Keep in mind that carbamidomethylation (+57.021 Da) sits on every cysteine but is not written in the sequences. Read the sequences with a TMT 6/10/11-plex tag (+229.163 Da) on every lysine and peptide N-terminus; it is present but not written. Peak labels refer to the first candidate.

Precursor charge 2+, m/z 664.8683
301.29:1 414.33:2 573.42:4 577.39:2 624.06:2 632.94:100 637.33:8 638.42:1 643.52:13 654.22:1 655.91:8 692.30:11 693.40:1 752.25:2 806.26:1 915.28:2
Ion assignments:
ion	m/z
y3	637.33
b4	692.30
prec-H2O++	655.91
y3 isotope	638.42
b4 isotope	693.40
Match: TFVDNM[Oxidation]K
Posterior probability: 90%
Runners-up: none in contention
Mods: oxidation on M6
Elemental formula: C53[13C]8H99N11[15N]2O17S
Intensity explained: 18%
Bonds covered: 1 of 6
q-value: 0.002
Source protein: Alpha-N-acetylneuraminide alpha-2,8-sialyltransferase (ST8SIA1, Q92185)
Taxon: Homo sapiens
Stretches of unproven order: T1-D4, N5-K7

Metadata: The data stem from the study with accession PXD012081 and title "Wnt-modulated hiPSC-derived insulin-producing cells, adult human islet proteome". The sample analysed here came from Homo sapiens. Sample details: run type: fraction series; material: hiPSC-derived pancreatic endocrine cells and adult pancreatic islets (mixed in TMT pool); extract: basic pH reversed-phase peptide fraction. Peptides were generated by digestion with trypsin. Spectra were recorded on Orbitrap Fusion using CID fragmentation. MS2 resolution: low (0.5 m/z tolerance).